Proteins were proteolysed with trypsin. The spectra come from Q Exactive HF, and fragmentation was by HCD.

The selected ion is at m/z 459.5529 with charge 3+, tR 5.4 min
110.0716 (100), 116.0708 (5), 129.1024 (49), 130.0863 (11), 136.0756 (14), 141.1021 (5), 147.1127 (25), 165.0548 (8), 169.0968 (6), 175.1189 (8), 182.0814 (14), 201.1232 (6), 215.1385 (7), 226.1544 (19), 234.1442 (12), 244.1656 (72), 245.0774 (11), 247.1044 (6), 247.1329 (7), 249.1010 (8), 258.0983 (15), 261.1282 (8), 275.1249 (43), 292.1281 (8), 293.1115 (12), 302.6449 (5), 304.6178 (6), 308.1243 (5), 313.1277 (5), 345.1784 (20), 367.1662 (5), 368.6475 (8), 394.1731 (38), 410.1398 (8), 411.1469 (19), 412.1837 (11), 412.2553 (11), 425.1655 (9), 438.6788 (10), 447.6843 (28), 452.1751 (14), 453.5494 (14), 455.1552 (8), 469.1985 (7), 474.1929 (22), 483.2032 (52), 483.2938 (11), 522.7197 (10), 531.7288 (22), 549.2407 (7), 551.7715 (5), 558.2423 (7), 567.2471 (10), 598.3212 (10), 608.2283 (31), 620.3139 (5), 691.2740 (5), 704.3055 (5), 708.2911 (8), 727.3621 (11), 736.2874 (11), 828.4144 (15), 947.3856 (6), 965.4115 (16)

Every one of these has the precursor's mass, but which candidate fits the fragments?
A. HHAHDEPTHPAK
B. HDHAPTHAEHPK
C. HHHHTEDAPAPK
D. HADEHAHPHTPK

Answer: C

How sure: confident
Marked peaks:
  110.0716 immonium H
  244.1656 y2
  483.2032 b8(2+)
  129.1024 y1-H2O
  275.1249 b2
  394.1731 b3-H2O
  447.6843 b7(2+)
  147.1127 y1
  474.1929 b8-H2O(2+)
  531.7288 b9(2+)
  226.1544 y2-H2O
  828.4144 y8
  453.5494 precursor-H2O(3+)
  130.0863 y1-NH3
  412.2553 y4
  727.3621 y7
  483.2938 y5
  245.0774 ED internal
  412.1837 b3
  598.3212 y6
  567.2471 b10(2+)
  522.7197 b9-H2O(2+)
  438.6788 b7-H2O(2+)
  558.2423 b10-H2O(2+)
  549.2407 b4
  247.1329 a2
  947.3856 b8-H2O
  169.0968 AP internal
  141.1021 AP-CO internal
  551.7715 y10(2+)